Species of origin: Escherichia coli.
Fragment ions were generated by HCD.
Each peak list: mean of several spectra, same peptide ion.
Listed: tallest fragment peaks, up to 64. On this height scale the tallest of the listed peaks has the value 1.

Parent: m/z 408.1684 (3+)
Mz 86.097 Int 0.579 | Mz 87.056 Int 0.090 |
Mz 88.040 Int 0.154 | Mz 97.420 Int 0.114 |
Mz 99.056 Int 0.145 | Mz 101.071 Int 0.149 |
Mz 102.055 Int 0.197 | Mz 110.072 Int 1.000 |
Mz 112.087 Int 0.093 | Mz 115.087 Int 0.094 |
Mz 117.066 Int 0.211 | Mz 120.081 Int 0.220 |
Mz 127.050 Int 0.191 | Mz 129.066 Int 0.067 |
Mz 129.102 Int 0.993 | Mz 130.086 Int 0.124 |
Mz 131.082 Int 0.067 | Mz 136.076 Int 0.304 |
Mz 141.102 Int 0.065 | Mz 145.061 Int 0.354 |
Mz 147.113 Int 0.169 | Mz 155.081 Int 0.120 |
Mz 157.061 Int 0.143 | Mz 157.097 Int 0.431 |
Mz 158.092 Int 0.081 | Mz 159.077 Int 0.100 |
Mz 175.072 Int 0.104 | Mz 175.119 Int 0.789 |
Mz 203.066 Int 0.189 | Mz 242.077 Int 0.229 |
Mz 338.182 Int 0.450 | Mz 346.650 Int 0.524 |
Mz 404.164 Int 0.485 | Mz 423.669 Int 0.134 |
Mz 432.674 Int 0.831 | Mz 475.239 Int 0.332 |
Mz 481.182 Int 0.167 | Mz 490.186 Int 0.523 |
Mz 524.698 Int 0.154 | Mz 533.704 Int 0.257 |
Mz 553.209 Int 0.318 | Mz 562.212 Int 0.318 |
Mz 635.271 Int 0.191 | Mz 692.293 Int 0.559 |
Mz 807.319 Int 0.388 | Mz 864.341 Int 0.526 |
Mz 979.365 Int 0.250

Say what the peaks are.
y1 = 175.119, y2 = 338.182, y3 = 475.239, y4 = 635.271, y5 = 692.293, y5^2+ = 346.650, y6 = 807.319, y6^2+ = 404.164, y7 = 864.341, y7^2+ = 432.674, y8 = 979.365, y8^2+ = 490.186, y9^2+ = 533.704, y10^2+ = 562.212, b2 = 157.097, y1-NH3 = 158.092, y8-H2O^2+ = 481.182, y10-H2O^2+ = 553.209, a2 = 129.102, internal-GS-CO = 117.066, internal-GS-H2O = 127.050, internal-GS = 145.061, internal-SD-CO = 175.072, internal-SD = 203.066, D immonium = 88.040, H immonium = 110.072, R-NH3 immonium = 112.087, Y immonium = 136.076

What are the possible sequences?
VGSDGN[+0.9840]GC[+57.0215]HYR [0.99]

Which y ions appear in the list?
y1, y2, y3, y4, y5, y6, y7, y8, y9 and y10.

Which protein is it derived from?
Omega-amidase YafV (yafV, Q47679), residues 194 to 204.